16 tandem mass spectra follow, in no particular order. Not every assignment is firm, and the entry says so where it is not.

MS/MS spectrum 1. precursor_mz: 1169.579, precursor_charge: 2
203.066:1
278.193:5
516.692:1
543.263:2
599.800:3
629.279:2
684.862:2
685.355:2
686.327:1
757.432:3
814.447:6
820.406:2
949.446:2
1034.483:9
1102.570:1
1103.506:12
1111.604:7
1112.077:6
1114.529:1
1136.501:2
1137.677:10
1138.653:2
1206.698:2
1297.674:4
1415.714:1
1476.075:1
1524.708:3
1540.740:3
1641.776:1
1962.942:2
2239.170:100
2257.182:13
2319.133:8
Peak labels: 278.193 is y2, 757.432 is y7, 814.447 is y8, 1137.677 is y11, 1034.483 is b8, 1524.708 is b12, 1206.698 is y12-H3PO4, 1103.506 is b9-H3PO4
Proposed peptide: R[Label:13C(6)]ETYYLSDS[Phospho]PLLGPPVGEPR[Label:13C(6)] (confidence 90%)
Chemical formula: C89[13C]12H157N26O35P; Theoretical neutral mass: 2337.1445 Da; Intensity explained: 23%; Cleavages seen: 5 of 19; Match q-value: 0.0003; Protein: G2 and S phase-expressed protein 1 (GTSE1, Q9NYZ3); Observed mass: 2337.143 Da

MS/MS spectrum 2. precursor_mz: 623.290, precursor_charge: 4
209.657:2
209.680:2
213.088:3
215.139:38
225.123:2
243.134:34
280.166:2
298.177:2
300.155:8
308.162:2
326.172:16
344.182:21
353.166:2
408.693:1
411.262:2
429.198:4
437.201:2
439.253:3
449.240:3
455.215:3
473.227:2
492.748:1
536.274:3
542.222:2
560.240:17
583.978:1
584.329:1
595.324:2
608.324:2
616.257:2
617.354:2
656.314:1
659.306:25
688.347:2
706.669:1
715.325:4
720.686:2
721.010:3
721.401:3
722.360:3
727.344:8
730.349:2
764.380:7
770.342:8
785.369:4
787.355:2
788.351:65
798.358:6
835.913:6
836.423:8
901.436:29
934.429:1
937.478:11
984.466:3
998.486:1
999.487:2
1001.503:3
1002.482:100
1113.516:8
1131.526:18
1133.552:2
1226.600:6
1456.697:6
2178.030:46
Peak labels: 449.240 is y3, 225.123 is y3^2, 536.274 is y4, 722.360 is y5, 934.429 is y7, 583.978 is y14^3, 721.010 is y17^3, 215.139 is b2, 730.349 is b12^2, 353.166 is y5-NH3^2, 2178.030 is y18-H3PO4, 770.342 is b13-NH3^2, 835.913 is b15-H3PO4^2, 542.222 is internal WSHM
Proposed peptide: TLDS[Phospho]DEER[Label:13C(6)]PR[Label:13C(6)]PAPPDWSHMR[Label:13C(6)] (confidence 85%)
Chemical formula: C83[13C]18H155N32O37PS; Theoretical neutral mass: 2489.1293 Da; Intensity explained: 21%; Cleavages seen: 8 of 19; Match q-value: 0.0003; Protein: HIRA-interacting protein 3 (HIRIP3, Q9BW71); Observed mass: 2489.131 Da

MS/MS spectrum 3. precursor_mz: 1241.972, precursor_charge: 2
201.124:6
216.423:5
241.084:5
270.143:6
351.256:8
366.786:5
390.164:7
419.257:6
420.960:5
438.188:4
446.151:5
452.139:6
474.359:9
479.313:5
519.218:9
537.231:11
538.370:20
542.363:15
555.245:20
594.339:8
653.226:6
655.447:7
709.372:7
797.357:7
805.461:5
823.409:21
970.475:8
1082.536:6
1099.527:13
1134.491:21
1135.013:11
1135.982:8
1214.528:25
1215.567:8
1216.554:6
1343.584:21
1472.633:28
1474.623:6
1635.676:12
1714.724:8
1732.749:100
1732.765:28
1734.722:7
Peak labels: 351.256 is y3, 479.313 is y4, 594.339 is y5, 709.372 is y6, 823.409 is y7, 970.475 is y8, 1099.527 is y9, 1214.528 is y10, 1343.584 is y11, 1472.633 is y12, 1635.676 is y13, 1732.749 is y14, 201.124 is b2, 1714.724 is y14-H2O, 270.143 is b3-H3PO4, 653.226 is b6-H3PO4, 390.164 is internal EPY, 446.151 is internal DDQS
Proposed peptide: LSS[Phospho]S[Phospho]SEPYEEDEFNDDQSIK[Label:2H(4)] (confidence 50%); alternatively LSS[Phospho]SS[Phospho]EPYEEDEFNDDQSIK[Label:2H(4)] (confidence 25%); alternatively LSSS[Phospho]S[Phospho]EPYEEDEFNDDQSIK[Label:2H(4)] (confidence 10%)
Same sequence; the site is what is uncertain.
Protein: SWI/SNF-related matrix-associated actin-dependent regulator of chromatin subfamily A containing DEAD/H box 1 (SMARCAD1, Q9H4L7); Observed mass: 2481.929 Da

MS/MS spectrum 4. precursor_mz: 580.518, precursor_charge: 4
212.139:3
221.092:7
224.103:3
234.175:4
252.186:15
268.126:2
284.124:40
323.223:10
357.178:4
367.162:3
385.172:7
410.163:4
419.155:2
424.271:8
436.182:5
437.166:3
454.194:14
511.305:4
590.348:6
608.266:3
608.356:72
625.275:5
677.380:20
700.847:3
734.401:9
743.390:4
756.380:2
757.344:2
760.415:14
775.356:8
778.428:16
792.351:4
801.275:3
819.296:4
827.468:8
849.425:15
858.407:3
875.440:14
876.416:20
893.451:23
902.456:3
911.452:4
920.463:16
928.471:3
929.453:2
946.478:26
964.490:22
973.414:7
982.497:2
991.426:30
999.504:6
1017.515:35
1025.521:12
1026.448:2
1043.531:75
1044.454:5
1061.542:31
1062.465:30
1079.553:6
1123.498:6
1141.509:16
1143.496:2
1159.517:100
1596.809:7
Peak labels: 827.468 is y7, 700.847 is y12^2, 1596.809 is y14, 875.440 is y16-H2O^2, 625.275 is b7-H3PO4
Proposed peptide: MGVS[Phospho]PGNPVDSHAYPHIQNSK[Label:2H(4)] (confidence 30%)
Observed mass: 2318.043 Da

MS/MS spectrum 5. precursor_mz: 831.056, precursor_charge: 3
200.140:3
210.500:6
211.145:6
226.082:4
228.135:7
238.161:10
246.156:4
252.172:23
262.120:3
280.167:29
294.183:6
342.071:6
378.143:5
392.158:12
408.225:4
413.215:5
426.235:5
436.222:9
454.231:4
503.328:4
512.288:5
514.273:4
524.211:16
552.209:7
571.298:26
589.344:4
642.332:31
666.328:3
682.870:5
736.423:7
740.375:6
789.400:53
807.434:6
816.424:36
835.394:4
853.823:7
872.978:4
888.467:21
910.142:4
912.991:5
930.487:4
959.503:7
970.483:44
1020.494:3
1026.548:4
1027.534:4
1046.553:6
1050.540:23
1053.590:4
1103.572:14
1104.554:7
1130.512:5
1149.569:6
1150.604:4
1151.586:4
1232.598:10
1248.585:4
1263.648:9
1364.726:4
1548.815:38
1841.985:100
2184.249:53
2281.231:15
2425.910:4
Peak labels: 238.161 is y2, 514.273 is y4, 571.298 is y5, 642.332 is y6, 789.400 is y7, 888.467 is y8, 959.503 is y9, 1046.553 is y10, 1103.572 is y11, 1232.598 is y12, 1364.726 is y13, 682.870 is y13^2, 1548.815 is y15, 970.483 is y18^2, 342.071 is b3, 552.209 is b5, 436.222 is y8-NH3^2, 816.424 is y16-H3PO4^2, 872.978 is y17-H3PO4^2, 1841.985 is y18-H3PO4, 1026.548 is y20-H3PO4^2, 454.231 is b5-H3PO4, 524.211 is a5, 211.145 is internal PI, 378.143 is internal S[Phospho]PI, 392.158 is internal PLT[Phospho]
Proposed peptide: SSS[Phospho]PIPLT[Phospho]PSK[Label:2H(4)]EGSAVFAGFEGR[Label:13C(6)] (confidence 55%); alternatively S[Phospho]SSPIPLT[Phospho]PSK[Label:2H(4)]EGSAVFAGFEGR[Label:13C(6)] (confidence 20%); alternatively SS[Phospho]SPIPLT[Phospho]PSK[Label:2H(4)]EGSAVFAGFEGR[Label:13C(6)] (confidence 20%)
Same sequence; the site is what is uncertain.
Protein: MSL complex subunit 3 (MSL3, Q8N5Y2); Observed mass: 2490.146 Da

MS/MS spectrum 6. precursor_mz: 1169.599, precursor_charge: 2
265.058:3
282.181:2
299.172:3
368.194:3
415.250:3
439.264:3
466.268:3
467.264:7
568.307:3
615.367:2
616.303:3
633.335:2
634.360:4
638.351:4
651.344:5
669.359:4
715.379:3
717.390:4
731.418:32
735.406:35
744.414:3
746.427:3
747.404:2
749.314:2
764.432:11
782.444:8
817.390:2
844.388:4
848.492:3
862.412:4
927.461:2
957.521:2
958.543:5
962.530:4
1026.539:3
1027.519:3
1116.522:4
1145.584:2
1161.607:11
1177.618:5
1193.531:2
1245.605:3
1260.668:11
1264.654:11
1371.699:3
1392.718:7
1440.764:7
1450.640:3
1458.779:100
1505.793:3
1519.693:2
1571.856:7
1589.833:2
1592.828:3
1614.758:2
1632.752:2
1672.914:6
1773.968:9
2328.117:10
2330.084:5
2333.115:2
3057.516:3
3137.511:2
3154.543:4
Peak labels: 415.250 is y3, 615.367 is y5, 744.414 is y6, 957.521 is y8, 1161.607 is y10, 1458.779 is y13, 1571.856 is y14, 1672.914 is y15, 1773.968 is y16, 299.172 is b3, 1440.764 is y13-H2O, 368.194 is b4-H3PO4, 467.264 is b5-H3PO4, 568.307 is b6-H3PO4, 669.359 is b7-H3PO4, 782.444 is b8-H3PO4, 862.412 is b8-H2O
Proposed peptide: LGQS[Phospho]VTTIPTVGFNVETVTYK[Label:2H(4)] (confidence 98%)
Chemical formula: C102H161[2H]4N24O36P; Theoretical neutral mass: 2337.1807 Da; Intensity explained: 43%; Cleavages seen: 10 of 20; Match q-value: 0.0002; Protein: ADP-ribosylation factor 6 (ARF6, P62330); Observed mass: 2337.183 Da

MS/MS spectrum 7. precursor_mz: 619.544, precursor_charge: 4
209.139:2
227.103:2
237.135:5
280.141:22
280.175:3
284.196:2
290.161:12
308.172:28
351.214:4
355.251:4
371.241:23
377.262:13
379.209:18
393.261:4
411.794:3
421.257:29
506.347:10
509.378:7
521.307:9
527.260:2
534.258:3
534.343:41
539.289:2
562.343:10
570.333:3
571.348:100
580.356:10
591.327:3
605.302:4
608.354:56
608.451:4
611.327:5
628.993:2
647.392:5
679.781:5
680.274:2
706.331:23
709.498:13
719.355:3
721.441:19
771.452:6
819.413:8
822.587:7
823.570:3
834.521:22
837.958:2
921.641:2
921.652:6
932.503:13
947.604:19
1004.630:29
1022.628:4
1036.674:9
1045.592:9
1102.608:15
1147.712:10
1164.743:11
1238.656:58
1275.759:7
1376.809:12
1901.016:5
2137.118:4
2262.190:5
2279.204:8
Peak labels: 377.262 is y3, 509.378 is y4, 608.451 is y5, 709.498 is y6, 355.251 is y6^2, 822.587 is y7, 411.794 is y7^2, 921.652 is y8, 1036.674 is y9, 1164.743 is y10, 647.392 is y11^2, 280.141 is b3, 379.209 is b4, 605.302 is b6, 719.355 is b7, 1147.712 is y10-NH3, 1275.759 is y11-H2O, 1376.809 is y12-H3PO4, 351.214 is a4
Proposed peptide: AAHVPENS[Phospho]DT[Phospho]EQDVLTVK[Label:2H(4)]PVR[Label:13C(6)] (confidence 99%)
Chemical formula: C92[13C]6H159[2H]4N29O41P2; Theoretical neutral mass: 2474.1489 Da; Intensity explained: 20%; Cleavages seen: 13 of 20; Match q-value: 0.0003; Protein: Zinc finger protein 106 (ZNF106, Q9H2Y7); Observed mass: 2474.147 Da

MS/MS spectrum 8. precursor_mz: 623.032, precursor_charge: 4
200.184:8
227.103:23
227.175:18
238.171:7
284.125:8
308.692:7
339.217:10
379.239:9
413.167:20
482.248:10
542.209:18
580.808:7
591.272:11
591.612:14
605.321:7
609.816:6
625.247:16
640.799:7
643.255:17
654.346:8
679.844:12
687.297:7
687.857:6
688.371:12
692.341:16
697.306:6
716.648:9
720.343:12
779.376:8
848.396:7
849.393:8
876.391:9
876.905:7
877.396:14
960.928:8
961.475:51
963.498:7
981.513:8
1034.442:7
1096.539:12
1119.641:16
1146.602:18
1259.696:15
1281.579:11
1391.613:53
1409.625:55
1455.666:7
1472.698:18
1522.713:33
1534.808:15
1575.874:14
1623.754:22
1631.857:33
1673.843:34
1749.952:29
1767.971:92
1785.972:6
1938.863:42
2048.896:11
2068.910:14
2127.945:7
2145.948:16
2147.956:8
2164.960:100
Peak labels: 238.171 is y2, 339.217 is y3, 605.321 is y5, 720.343 is y6, 981.513 is y8, 1096.539 is y9, 227.175 is b2, 963.498 is y8-H2O, 482.248 is y8-H2O^2, 640.799 is y11-H3PO4^2, 1409.625 is y12-H3PO4, 1522.713 is y13-H3PO4, 1623.754 is y14-H3PO4, 876.905 is y15-H3PO4^2, 1938.863 is y17-H3PO4, 2164.960 is y19-H3PO4, 876.391 is b15-H2O^2, 284.125 is internal PEG, 413.167 is internal PEGE, 542.209 is internal PEGEE, 643.255 is internal PEGEET
Proposed peptide: LLPEGEETLES[Phospho]DDEK[Label:2H(4)]DEHTSK[Label:2H(4)] (confidence 95%)
Chemical formula: C99H150[2H]8N25O47P; Theoretical neutral mass: 2488.0982 Da; Intensity explained: 38%; Cleavages seen: 7 of 20; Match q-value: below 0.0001; Protein: UPF0690 protein C1orf52 (C1orf52, Q8N6N3); Observed mass: 2488.099 Da

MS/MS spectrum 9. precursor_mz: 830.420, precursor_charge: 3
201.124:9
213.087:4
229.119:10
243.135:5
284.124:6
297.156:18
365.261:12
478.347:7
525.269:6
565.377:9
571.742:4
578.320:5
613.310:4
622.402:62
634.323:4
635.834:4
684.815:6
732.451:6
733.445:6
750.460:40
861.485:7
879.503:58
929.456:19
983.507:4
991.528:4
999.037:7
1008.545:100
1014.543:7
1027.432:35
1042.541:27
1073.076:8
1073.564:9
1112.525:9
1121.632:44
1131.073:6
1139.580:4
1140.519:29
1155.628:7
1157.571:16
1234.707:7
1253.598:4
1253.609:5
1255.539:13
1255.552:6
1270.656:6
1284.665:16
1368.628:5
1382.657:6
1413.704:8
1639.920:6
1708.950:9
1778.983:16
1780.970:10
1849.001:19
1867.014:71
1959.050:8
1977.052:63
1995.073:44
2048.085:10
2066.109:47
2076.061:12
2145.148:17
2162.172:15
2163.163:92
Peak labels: 365.261 is y3, 478.347 is y4, 565.377 is y5, 622.402 is y6, 750.460 is y7, 879.503 is y8, 1008.545 is y9, 1121.632 is y10, 1234.707 is y11, 1639.920 is y14, 1131.073 is y20^2, 229.119 is b2, 525.269 is b5, 1255.539 is b11, 1368.628 is b12, 684.815 is b12^2, 732.451 is y7-H2O, 861.485 is y8-H2O, 991.528 is y9-NH3, 1708.950 is y15-H2O, 1780.970 is y16-NH3, 1867.014 is y17-H3PO4, 1995.073 is y18-H3PO4, 2066.109 is y19-H3PO4, 2163.163 is y20-H3PO4, 1157.571 is b11-H3PO4, 1270.656 is b12-H3PO4, 635.834 is b12-H3PO4^2, 201.124 is a2, 213.087 is internal DP, 243.135 is internal LE, 284.124 is internal DPA, 297.156 is internal PAQ
Proposed peptide: LDPAQS[Phospho]ASR[Label:13C(6)]ENLLEEQGSIALR[Label:13C(6)] (confidence 50%); alternatively LDPAQSAS[Phospho]R[Label:13C(6)]ENLLEEQGSIALR[Label:13C(6)] (confidence 45%)
Same sequence; the site is what is uncertain.
Protein: Spectrin alpha chain, non-erythrocytic 1 (SPTAN1, Q13813); Observed mass: 2488.238 Da

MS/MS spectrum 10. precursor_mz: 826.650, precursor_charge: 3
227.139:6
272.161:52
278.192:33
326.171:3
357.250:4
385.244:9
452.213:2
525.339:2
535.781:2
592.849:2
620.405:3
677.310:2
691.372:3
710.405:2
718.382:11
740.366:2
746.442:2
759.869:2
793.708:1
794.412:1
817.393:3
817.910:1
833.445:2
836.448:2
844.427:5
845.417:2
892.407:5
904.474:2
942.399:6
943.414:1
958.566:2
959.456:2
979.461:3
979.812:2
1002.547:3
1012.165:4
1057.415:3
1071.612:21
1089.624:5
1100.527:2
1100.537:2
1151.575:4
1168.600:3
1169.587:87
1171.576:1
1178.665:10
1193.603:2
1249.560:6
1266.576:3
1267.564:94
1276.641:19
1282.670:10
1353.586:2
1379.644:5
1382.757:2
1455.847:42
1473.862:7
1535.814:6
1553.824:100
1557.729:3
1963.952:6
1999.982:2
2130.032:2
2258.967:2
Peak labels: nothing assigned
Proposed peptide: no peptide assigned
Observed mass: 2476.928 Da

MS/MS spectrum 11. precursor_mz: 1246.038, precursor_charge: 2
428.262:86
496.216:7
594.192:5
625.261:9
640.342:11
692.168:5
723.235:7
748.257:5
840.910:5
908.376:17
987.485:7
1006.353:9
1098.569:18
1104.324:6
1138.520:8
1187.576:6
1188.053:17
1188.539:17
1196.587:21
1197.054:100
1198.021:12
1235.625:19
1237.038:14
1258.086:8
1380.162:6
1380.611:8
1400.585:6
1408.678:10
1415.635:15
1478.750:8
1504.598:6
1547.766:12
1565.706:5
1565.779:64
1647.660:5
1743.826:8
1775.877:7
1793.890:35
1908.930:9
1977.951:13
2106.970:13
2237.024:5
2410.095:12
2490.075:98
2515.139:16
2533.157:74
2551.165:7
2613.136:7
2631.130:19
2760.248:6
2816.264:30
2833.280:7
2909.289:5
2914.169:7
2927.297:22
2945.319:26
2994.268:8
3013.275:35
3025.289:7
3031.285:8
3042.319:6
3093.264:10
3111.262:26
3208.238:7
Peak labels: 987.485 is y9, 1415.635 is y13, 1743.826 is y16, 748.257 is b6, 1504.598 is b13, 1197.054 is precursor-H3PO4^2, 1237.038 is precursor-H2O^2
Proposed peptide: S[Phospho]R[Label:13C(6)]SESDLSQPESDEEGYALSGR[Label:13C(6)] (confidence 40%); alternatively SR[Label:13C(6)]S[Phospho]ESDLSQPESDEEGYALSGR[Label:13C(6)] (confidence 10%); alternatively SR[Label:13C(6)]SES[Phospho]DLSQPESDEEGYALSGR[Label:13C(6)] (confidence 10%)
Same sequence; the site is what is uncertain.
Observed mass: 2490.061 Da

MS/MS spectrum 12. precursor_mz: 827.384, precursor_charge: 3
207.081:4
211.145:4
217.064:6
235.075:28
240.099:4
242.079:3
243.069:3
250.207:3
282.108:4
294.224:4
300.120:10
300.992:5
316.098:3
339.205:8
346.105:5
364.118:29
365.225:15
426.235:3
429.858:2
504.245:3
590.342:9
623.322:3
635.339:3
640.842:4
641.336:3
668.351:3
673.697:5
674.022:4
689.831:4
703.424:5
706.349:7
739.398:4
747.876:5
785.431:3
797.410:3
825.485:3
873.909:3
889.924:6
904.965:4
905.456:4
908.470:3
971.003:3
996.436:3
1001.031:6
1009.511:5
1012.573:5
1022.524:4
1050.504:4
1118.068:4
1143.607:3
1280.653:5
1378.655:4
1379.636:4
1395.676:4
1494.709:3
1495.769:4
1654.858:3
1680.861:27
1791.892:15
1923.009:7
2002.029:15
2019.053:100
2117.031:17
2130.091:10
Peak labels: 365.225 is y3, 1378.655 is y12, 689.831 is y12^2, 889.924 is y16^2, 2117.031 is y19, 706.349 is y19^3, 235.075 is b2, 364.118 is b3, 590.342 is y6-H3PO4, 703.424 is y7-H3PO4, 1012.573 is y10-H3PO4, 1143.607 is y11-H3PO4, 640.842 is y12-H3PO4^2, 1680.861 is y16-H3PO4, 904.965 is y17-H3PO4^2, 2019.053 is y19-H3PO4, 1050.504 is y19-NH3^2, 1118.068 is y21-H3PO4^2, 217.064 is b2-H2O, 300.120 is b3-CH4SO, 346.105 is b3-H2O, 207.081 is a2, 211.145 is internal PL, 339.205 is internal PLQ, 426.235 is internal PLQS
Proposed peptide: M[Oxidation]SEPLQSVVDHMATHLGVS[Phospho]PSR[Label:13C(6)] (confidence 99%)
Chemical formula: C94[13C]6H165N30O37PS2; Theoretical neutral mass: 2479.1332 Da; Intensity explained: 64%; Cleavages seen: 5 of 21; Protein: NFATC2-interacting protein (NFATC2IP, Q8NCF5); Observed mass: 2479.130 Da

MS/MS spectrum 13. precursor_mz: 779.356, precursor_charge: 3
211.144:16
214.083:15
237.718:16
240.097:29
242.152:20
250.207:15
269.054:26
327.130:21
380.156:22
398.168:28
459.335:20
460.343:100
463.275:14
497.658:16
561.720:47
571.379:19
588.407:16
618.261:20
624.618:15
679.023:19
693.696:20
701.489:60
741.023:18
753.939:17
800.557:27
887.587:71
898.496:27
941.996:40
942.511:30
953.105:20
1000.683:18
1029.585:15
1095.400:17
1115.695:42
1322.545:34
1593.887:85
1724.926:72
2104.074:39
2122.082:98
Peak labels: 250.207 is y2, 460.343 is y4, 588.407 is y5, 701.489 is y6, 800.557 is y7, 887.587 is y8, 1000.683 is y9, 1115.695 is y10, 269.054 is b2, 571.379 is y5-NH3, 753.939 is y14-H3PO4^2, 1593.887 is y15-H3PO4, 1724.926 is y16-H3PO4, 898.496 is y17-H3PO4^2, 941.996 is y18-H3PO4^2, 211.144 is internal PI, 242.152 is internal IQ
Proposed peptide: S[Phospho]TSSAMSGS[Phospho]HQDLSVIQPIVK[Label:2H(4)] (confidence 45%); alternatively ST[Phospho]SSAMSGS[Phospho]HQDLSVIQPIVK[Label:2H(4)] (confidence 35%); alternatively STS[Phospho]SAMSGS[Phospho]HQDLSVIQPIVK[Label:2H(4)] (confidence 5%)
Same sequence; the site is what is uncertain.
Protein: Rab-3A-interacting protein (RAB3IP, Q96QF0); Observed mass: 2335.046 Da

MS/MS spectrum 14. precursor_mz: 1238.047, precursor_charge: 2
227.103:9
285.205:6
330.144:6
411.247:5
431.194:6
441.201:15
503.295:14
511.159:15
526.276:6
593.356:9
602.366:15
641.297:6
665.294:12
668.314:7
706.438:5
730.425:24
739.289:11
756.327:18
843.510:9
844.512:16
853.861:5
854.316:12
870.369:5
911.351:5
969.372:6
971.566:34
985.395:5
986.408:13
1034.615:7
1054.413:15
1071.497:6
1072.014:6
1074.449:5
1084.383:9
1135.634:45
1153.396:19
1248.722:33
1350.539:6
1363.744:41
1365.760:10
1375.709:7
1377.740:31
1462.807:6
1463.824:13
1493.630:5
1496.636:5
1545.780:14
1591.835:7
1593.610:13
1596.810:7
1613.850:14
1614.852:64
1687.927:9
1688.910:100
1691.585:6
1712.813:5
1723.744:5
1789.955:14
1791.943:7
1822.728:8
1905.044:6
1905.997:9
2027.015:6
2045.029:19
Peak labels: 593.356 is y5, 706.438 is y6, 1034.615 is y9, 1377.740 is y12, 1712.813 is y15, 1614.852 is y15-H3PO4, 1072.014 is y19-H3PO4^2, 665.294 is b6-H3PO4
Proposed peptide: YAPSYT[Phospho]PS[Phospho]APMDTNLLSNIQK[Label:2H(4)] (confidence 35%); alternatively YAPS[Phospho]YTPS[Phospho]APMDTNLLSNIQK[Label:2H(4)] (confidence 30%)
Same sequence; the site is what is uncertain.
Observed mass: 2474.079 Da

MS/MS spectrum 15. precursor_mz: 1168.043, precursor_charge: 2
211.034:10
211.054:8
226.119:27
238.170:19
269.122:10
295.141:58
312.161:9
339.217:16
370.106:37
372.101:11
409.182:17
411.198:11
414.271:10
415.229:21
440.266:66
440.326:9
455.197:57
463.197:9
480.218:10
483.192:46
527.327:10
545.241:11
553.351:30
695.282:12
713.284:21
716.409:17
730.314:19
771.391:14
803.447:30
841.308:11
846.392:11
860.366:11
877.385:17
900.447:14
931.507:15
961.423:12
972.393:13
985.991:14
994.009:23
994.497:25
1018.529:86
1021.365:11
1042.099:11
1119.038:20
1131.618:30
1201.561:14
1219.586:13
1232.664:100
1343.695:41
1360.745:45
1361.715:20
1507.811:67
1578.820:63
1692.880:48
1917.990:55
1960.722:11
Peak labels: 238.170 is y2, 339.217 is y3, 440.266 is y4, 553.351 is y5, 716.409 is y6, 803.447 is y7, 931.507 is y8, 1018.529 is y9, 1131.618 is y10, 1232.664 is y11, 1360.745 is y12, 1507.811 is y13, 1578.820 is y14, 1692.880 is y15, 1917.990 is y17, 1343.695 is y12-NH3, 994.009 is y18-H3PO4^2, 545.241 is b5-H3PO4, 730.314 is b7-H3PO4, 877.385 is b8-H3PO4, 1219.586 is b11-H3PO4, 1119.038 is precursor-H3PO4^2, 226.119 is internal PQ, 411.198 is internal PQNA
Proposed peptide: SYS[Phospho]PQNAFQTLSQSYITTSK[Label:2H(4)] (confidence 90%); alternatively S[Phospho]YSPQNAFQTLSQSYITTSK[Label:2H(4)] (confidence 5%)
Same sequence; the site is what is uncertain.
Chemical formula: C99H148[2H]4N25O38P; Theoretical neutral mass: 2334.0719 Da; Intensity explained: 61%; Cleavages seen: 15 of 19; Protein: Ubiquitin carboxyl-terminal hydrolase 45 (USP45, Q70EL2); Observed mass: 2334.071 Da

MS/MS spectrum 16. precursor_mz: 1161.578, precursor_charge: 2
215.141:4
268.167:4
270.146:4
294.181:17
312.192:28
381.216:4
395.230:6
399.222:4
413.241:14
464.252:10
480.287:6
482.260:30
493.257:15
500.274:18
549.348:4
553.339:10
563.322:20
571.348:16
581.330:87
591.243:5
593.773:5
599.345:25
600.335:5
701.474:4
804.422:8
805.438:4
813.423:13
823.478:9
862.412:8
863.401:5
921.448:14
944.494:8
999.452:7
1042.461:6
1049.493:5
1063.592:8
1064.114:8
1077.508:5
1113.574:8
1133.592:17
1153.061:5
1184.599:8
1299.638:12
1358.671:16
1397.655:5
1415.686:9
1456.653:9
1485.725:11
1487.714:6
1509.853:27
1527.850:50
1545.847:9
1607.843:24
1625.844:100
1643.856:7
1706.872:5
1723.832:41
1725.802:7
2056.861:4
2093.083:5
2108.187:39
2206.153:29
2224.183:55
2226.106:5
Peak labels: 591.243 is y5, 921.448 is y8, 1456.653 is y13, 1723.832 is y16, 862.412 is y16^2, 312.192 is b3, 413.241 is b4, 500.274 is b5, 599.345 is b6, 493.257 is y5-H3PO4, 823.478 is y8-H3PO4, 1077.508 is y10-H3PO4, 1358.671 is y13-H3PO4, 1415.686 is y14-H3PO4, 1625.844 is y16-H3PO4, 813.423 is y16-H3PO4^2, 294.181 is b3-H2O, 395.230 is b4-H2O, 482.260 is b5-H2O, 581.330 is b6-H2O, 944.494 is b19-H3PO4^2, 1049.493 is b20-NH3^2, 571.348 is a6, 1153.061 is precursor-NH3^2, 215.141 is internal IT, 268.167 is internal PLG
Proposed peptide: TPITSVPLGPLASS[Phospho]PTK[Label:2H(4)]SS[Phospho]EGK[Label:2H(4)] (confidence 40%); alternatively TPITSVPLGPLASS[Phospho]PTK[Label:2H(4)]S[Phospho]SEGK[Label:2H(4)] (confidence 30%); alternatively TPITSVPLGPLAS[Phospho]SPTK[Label:2H(4)]SS[Phospho]EGK[Label:2H(4)] (confidence 10%); alternatively TPITSVPLGPLAS[Phospho]SPTK[Label:2H(4)]S[Phospho]SEGK[Label:2H(4)] (confidence 10%)
Same sequence; the site is what is uncertain.
Protein: Zinc finger homeobox protein 3 (ZFHX3, Q15911); Observed mass: 2321.141 Da

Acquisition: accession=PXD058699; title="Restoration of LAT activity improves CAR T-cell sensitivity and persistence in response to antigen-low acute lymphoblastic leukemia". The sample comes from Homo sapiens. SDS/TCEP lysis, SP3 digestion with Lys-C/trypsin, TiO2 then Fe-NTA phosphopeptide enrichment, high-pH C18 fractionation into 12 concatenated fractions; SILAC (light/medium/heavy) analysed on Q Exactive HF-X. Digestion of the proteins employed trypsin. For these measurements the instrument was Q Exactive HF-X. Fragments with a clear isotope pattern were recalculated as singly charged ions.